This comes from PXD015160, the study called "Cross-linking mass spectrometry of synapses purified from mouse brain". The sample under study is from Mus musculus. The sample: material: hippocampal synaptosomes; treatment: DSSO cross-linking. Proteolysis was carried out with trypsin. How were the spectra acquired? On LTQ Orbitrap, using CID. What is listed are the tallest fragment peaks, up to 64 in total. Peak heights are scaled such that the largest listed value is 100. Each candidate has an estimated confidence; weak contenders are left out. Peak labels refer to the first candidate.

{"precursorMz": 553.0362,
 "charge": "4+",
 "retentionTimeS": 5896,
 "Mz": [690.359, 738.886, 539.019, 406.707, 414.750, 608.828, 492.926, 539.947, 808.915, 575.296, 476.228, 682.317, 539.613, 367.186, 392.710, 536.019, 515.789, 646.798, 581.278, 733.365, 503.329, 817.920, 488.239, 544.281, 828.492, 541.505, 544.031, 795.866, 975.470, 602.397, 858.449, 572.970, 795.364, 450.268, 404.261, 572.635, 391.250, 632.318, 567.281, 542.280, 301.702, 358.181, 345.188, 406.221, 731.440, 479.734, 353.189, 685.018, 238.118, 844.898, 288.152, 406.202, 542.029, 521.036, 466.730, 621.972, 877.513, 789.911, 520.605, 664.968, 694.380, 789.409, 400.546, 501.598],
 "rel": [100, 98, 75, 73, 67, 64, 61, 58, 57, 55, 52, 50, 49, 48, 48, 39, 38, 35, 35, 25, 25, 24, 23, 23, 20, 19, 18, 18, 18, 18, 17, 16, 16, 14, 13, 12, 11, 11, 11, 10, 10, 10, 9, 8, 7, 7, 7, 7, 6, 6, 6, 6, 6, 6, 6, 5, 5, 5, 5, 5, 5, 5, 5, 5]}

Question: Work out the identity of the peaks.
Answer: 404.261: y3, 503.329: y4, 602.397: y5, 301.702: y5 2+, 731.440: y6, 828.492: y7, 414.750: y7 2+, 450.268: y8 2+, 515.789: y9 2+, 608.828: y10 2+, 406.221: y10 3+, 690.359: y11 2+, 738.886: y12 2+, 492.926: y12 3+, 789.409: y13 2+, 817.920: y14 2+, 685.018: y18 3+, 345.188: b3, 476.228: b4, 575.296: b5, 288.152: b5 2+, 632.318: b6, 733.365: b7, 367.186: b7 2+, 808.915: y14-H2O 2+, 858.449: y15-H2O 2+, 358.181: b7-H2O 2+, 406.707: b8-H2O 2+, 975.470: b9-H2O, 488.239: b9-H2O 2+, 581.278: b10-H2O 2+, 646.798: b11-H2O 2+, 682.317: b12-H2O 2+, 795.364: b14-H2O 2+, 844.898: b15-H2O 2+, 789.911: y13 2+ iso1, 795.866: b14-H2O 2+ iso1

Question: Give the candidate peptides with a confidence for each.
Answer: {"RSTMVGTPYWMAPEVVTRK": "confident, 99%"}